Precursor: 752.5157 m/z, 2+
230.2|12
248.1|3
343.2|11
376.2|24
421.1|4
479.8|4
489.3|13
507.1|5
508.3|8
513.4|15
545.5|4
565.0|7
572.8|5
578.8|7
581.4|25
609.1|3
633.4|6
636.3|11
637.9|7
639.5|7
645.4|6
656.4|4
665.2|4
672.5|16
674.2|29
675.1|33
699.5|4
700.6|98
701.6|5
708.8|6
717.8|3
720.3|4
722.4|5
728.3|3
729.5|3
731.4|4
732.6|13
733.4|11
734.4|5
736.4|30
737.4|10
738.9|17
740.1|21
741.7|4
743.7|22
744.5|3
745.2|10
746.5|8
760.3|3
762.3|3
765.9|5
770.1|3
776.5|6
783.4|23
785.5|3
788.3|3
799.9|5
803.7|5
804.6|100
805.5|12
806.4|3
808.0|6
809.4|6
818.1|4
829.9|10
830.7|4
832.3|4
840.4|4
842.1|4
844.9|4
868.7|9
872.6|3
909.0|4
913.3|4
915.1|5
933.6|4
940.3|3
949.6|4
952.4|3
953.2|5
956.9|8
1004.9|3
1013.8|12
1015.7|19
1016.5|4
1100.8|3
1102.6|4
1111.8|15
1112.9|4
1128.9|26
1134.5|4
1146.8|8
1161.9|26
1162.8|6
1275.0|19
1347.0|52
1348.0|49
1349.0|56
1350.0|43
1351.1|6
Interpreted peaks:
376.2	y1
489.3	y2
636.3	y3
804.6	y5
1161.9	y6
581.4	y6(2+)
343.2	b1
700.6	b2
868.7	b4
1015.7	b5
1128.9	b6
1111.8	b6-NH3
672.5	a2
743.7	precursor-H2O(2+)
701.6	b2+i
805.5	y5+i
1112.9	b6-NH3+i
1162.8	y6+i
Putative peptide: [+229.1629]-LK[+229.1629]PAFIK[+229.1629]
Confidence: 0.60
Next best: none close

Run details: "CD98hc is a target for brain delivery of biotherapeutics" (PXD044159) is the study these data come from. In terms of species, the sample is from Homo sapiens. Protein cleavage by trypsin. How were the spectra acquired? On Orbitrap Fusion, using CID. Low-resolution MS/MS; allow 0.5 m/z on fragment masses.